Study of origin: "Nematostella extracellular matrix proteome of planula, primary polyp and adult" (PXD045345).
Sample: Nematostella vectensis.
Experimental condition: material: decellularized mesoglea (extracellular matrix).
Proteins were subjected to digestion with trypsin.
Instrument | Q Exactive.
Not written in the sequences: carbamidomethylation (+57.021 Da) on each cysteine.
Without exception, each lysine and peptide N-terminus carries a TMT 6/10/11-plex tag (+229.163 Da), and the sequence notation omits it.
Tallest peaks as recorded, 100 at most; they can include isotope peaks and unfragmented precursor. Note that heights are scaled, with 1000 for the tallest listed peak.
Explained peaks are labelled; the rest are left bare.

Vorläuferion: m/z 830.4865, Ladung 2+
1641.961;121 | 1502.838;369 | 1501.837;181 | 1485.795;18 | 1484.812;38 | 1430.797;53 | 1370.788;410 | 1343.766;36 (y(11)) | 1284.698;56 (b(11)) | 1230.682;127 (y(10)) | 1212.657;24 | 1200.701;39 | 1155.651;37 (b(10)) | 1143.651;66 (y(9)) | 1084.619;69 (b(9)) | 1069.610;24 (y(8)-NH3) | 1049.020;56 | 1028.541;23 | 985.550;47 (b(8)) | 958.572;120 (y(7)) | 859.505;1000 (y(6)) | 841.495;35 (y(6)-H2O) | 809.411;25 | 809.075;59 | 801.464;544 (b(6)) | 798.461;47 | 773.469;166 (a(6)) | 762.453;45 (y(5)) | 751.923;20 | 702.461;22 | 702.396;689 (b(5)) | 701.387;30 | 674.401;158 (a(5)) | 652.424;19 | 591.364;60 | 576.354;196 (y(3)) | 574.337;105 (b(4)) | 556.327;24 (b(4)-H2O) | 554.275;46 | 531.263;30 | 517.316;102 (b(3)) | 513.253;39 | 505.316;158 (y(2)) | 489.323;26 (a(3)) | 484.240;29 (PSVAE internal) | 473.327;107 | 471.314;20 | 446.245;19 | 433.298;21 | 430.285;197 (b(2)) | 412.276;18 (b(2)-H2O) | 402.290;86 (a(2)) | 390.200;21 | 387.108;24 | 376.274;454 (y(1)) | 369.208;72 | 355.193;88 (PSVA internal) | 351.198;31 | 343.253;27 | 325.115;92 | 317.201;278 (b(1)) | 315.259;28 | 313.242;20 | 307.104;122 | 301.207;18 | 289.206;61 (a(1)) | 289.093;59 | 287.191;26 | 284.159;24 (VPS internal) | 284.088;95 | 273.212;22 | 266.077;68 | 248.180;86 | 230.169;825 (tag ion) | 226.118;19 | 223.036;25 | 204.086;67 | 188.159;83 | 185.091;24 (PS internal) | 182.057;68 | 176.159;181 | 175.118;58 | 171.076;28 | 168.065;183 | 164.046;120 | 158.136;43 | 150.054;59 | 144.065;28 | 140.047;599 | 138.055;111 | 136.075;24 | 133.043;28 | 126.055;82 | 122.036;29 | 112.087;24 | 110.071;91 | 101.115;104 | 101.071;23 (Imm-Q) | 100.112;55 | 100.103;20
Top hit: SLSGQVPSVAEK (99%)
Modifications: only the fixed ones
Error: -1.5 ppm
Bond coverage: 11 of 11
Protein match: FERM domain-containing protein (NEMVEDRAFT_v1g126053, A7SPH7)
Organism: Nematostella vectensis
Neutral mass: 1658.958 Da